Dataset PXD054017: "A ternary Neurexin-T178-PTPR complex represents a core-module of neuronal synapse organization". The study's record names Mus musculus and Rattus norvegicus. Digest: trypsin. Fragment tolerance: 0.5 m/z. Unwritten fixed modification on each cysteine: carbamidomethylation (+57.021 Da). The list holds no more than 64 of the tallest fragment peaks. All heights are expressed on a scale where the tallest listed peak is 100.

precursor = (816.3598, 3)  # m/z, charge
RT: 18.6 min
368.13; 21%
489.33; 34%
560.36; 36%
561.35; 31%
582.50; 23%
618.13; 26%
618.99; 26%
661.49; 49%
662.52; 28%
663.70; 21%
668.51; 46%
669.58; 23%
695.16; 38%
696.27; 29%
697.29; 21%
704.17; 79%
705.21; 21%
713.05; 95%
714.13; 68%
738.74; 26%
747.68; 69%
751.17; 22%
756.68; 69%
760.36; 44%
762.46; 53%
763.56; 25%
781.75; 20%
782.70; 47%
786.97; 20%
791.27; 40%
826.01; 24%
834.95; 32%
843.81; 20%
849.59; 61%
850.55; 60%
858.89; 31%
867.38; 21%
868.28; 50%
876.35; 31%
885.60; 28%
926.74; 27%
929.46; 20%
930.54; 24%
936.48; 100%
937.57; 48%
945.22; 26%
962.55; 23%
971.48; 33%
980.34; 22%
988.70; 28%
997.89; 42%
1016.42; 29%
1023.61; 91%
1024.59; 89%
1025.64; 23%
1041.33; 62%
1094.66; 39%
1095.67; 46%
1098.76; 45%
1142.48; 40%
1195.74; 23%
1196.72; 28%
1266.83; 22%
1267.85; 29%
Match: [Formyl]-HSDSGSDSKHDATASSSTTAAATAR (likely); else HS[Formyl]DSGSDSKHDATASSSTTAAATAR (unlikely)
Same sequence; the site is what is uncertain.
Measured neutral mass: 2446.058 Da
Assigned peaks, assuming the first:
mz,ion
368.13,b3
489.33,y5
560.36,y6
661.49,y7
662.52,y7 isotope
713.05,b14++
751.17,y16-H2O++
756.68,b15++
760.36,y16++
762.46,y8
763.56,y8 isotope
843.81,b17++
849.59,y9
867.38,y18++
929.46,b9
936.48,y10
937.57,y10 isotope
980.34,b20++
1023.61,y11
1094.66,y12
1195.74,y13
1266.83,y14